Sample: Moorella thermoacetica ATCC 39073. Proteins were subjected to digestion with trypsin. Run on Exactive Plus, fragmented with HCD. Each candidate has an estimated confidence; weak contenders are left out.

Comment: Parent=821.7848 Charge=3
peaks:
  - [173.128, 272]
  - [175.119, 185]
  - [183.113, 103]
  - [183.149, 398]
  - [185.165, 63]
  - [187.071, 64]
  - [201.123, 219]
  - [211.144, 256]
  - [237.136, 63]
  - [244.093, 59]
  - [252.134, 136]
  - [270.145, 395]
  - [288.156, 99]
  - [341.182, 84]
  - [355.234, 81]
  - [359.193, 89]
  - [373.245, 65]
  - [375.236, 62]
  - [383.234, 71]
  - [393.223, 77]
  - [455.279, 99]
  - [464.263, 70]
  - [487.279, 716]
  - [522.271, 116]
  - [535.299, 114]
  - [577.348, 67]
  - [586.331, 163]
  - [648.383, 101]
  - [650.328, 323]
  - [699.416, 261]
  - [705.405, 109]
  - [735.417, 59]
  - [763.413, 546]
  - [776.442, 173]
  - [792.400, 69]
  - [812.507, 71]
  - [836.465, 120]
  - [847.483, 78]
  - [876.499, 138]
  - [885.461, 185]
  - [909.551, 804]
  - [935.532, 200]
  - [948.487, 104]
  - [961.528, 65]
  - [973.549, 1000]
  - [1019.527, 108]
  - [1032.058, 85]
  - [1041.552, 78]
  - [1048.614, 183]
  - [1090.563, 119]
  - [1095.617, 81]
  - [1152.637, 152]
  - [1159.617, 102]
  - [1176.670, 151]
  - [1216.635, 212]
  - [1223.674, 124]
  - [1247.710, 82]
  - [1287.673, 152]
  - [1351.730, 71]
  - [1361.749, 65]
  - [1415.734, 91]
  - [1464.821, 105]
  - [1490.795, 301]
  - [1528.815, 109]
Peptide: LSSIAAGVHVLQAGGEPIIQM(ox)TVR [almost certain]
Modifications: oxidation on M21 | Calculated monoisotopic mass: 2462.3315 Da | Explained intensity: 82% | Bond coverage: 17 of 23 | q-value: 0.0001 | Stretches of unproven order: L1-S2, A5-H9, T22-V23
Annotated peaks:
973.549  y8
909.551  y8-64
487.279  y8^2
763.413  y6
183.149  internal PI-28
270.145  b3-18
650.328  y5
1490.795  b16
173.128  a2
699.416  y6-64
211.144  internal PI
201.123  b2
1216.635  y11
935.532  b10
175.119  y1
1048.614  b11
586.331  y5-64
1152.637  y11-64
1287.673  y12
1176.670  b12
876.499  y7
1223.674  y12-64
836.465  b9
522.271  y4
1528.815  y14
1464.821  y14-64
183.113  b2-18
1159.617  y10
455.279  y8-64^2
288.156  b3
1415.734  y13
359.193  internal SSIA
1032.058  y20^2
1247.710  b13
1095.617  y10-64
355.234  internal IIQ
393.223  internal GVHV
1351.730  y13-64
1361.749  b15
187.071  internal GE
237.136  internal VH
375.236  y3
244.093  internal GGE